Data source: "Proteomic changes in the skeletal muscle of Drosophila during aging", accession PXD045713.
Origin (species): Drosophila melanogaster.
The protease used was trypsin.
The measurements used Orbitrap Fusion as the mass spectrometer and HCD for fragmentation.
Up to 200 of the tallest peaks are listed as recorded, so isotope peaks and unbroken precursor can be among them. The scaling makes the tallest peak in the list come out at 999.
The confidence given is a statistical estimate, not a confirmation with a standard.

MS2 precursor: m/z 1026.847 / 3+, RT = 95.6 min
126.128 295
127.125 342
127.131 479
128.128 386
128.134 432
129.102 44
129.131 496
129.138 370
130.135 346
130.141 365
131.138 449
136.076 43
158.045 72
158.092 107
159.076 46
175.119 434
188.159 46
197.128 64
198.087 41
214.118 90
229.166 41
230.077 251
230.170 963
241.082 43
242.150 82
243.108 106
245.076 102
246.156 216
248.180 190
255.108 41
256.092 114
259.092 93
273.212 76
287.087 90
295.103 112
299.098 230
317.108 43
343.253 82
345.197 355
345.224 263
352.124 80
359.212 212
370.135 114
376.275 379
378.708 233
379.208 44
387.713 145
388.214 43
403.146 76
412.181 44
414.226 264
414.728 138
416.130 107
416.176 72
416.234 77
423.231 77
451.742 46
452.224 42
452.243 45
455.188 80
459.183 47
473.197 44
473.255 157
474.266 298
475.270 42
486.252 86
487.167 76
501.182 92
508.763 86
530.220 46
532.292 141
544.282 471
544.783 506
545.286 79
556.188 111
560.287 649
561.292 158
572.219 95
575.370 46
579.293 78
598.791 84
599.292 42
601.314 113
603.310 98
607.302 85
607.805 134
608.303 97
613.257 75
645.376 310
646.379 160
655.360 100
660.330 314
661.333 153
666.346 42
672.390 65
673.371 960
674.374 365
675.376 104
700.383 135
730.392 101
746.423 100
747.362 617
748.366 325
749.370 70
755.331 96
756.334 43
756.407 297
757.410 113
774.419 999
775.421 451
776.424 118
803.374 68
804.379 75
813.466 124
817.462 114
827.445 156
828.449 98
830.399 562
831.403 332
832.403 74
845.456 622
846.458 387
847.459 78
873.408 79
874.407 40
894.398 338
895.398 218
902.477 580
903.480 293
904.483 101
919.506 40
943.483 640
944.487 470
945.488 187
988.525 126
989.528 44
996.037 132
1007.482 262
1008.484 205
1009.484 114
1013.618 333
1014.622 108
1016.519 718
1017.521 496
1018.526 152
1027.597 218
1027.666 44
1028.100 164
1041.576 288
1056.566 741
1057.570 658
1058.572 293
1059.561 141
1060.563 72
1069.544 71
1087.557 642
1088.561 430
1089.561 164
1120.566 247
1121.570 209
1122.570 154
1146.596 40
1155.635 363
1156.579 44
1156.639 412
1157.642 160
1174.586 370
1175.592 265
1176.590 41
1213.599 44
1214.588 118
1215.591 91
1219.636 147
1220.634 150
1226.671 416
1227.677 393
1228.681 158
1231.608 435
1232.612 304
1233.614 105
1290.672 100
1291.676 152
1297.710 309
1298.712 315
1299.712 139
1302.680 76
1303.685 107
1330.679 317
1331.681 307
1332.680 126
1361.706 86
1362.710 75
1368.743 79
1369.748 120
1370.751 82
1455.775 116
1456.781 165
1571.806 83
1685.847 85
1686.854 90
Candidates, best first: {"[TMT6plex]-EGGSITAGNASGVNDSAAAVLLM[Oxidation]SGEEVAR": "99%"}
Modifications: a TMT 6/10/11-plex tag on the N-terminus and oxidation on M23
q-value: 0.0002
Precursor neutral mass: 3077.519 Da
Order taken from the database: N14-A17
Fragment ions: 175.12 [y1]; 246.16 [y2]; 345.22 [y3]; 474.27 [y4]; 603.31 [y5]; 660.33 [y6]; 747.36 [y7]; 894.40 [y8]; 1007.48 [y9]; 1120.57 [y10]; 1219.64 [y11]; 1290.67 [y12]; 1361.71 [y13]; 359.21 [b1]; 416.23 [b2]; 473.26 [b3]; 560.29 [b4]; 673.37 [b5]; 774.42 [b6]; 845.46 [b7]; 902.48 [b8]; 1016.52 [b9]; 1087.56 [b10]; 1174.59 [b11]; 1231.61 [b12]; 1330.68 [b13]; 158.09 [y1-NH3]; 830.40 [y8-CH4SO]; 943.48 [y9-CH4SO]; 1056.57 [y10-CH4SO]; 1155.64 [y11-CH4SO]; 601.31 [y11-H2O++]; 1226.67 [y12-CH4SO]; 1297.71 [y13-CH4SO]; 1368.74 [y14-CH4SO]; 1455.78 [y15-CH4SO]; 655.36 [b5-H2O]; 756.41 [b6-H2O]; 827.45 [b7-H2O]; 1069.54 [b10-H2O]; 1156.58 [b11-H2O]; 1213.60 [b12-H2O]; 1214.59 [b12-NH3]; 532.29 [a4]; 645.38 [a5]; 746.42 [a6]; 817.46 [a7]; 988.53 [a9]; 1059.56 [a10]; 1146.60 [a11]; 1302.68 [a13]; 159.08 [internal AS]; 214.12 [internal VN]; 230.08 [internal ND]; 241.08 [internal EE-H2O]; 242.15 [internal AAV]; 243.11 [internal AGN]; 259.09 [internal EE]; 299.10 [internal NDS-H2O]; 317.11 [internal NDS]; 403.15 [internal SGEE]; 416.18 [internal VNDS]; 230.17 [cleaved tag]; 126.13 [reporter]; 127.13 [reporter]; 127.13 [reporter]; 128.13 [reporter]; 128.13 [reporter]; 129.13 [reporter]; 129.14 [reporter]; 130.14 [reporter]; 130.14 [reporter]; 131.14 [reporter]; 475.27 [y4 iso1]; 561.29 [b4 iso1]; 646.38 [a5 iso1]; 661.33 [y6 iso1]; 674.37 [b5 iso1]; 675.38 [b5 iso2]; 748.37 [y7 iso1]; 749.37 [y7 iso2]; 757.41 [b6-H2O iso1]; 775.42 [b6 iso1]; 776.42 [b6 iso2]; 828.45 [b7-H2O iso1]; 831.40 [y8-CH4SO iso1]; 832.40 [y8-CH4SO iso2]; 846.46 [b7 iso1]; 847.46 [b7 iso2]; 895.40 [y8 iso1]; 903.48 [b8 iso1]; 904.48 [b8 iso2]; 944.49 [y9-CH4SO iso1]; 945.49 [y9-CH4SO iso2]; 989.53 [a9 iso1]; 1008.48 [y9 iso1]; 1009.48 [y9 iso2]; 1017.52 [b9 iso1]; 1018.53 [b9 iso2]; 1057.57 [y10-CH4SO iso1]; 1058.57 [y10-CH4SO iso2]; 1060.56 [a10 iso1]; 1088.56 [b10 iso1]; 1089.56 [b10 iso2]; 1121.57 [y10 iso1]; 1122.57 [y10 iso2]; 1156.64 [y11-CH4SO iso1]; 1157.64 [y11-CH4SO iso2]; 1175.59 [b11 iso1]; 1176.59 [b11 iso2]; 1215.59 [b12-NH3 iso1]; 1220.63 [y11 iso1]; 1227.68 [y12-CH4SO iso1]; 1228.68 [y12-CH4SO iso2]; 1232.61 [b12 iso1]; 1233.61 [b12 iso2]; 1291.68 [y12 iso1]; 1298.71 [y13-CH4SO iso1]; 1299.71 [y13-CH4SO iso2]; 1303.69 [a13 iso1]; 1331.68 [b13 iso1]; 1332.68 [b13 iso2]; 1362.71 [y13 iso1]; 1369.75 [y14-CH4SO iso1]; 1370.75 [y14-CH4SO iso2]; 1456.78 [y15-CH4SO iso1]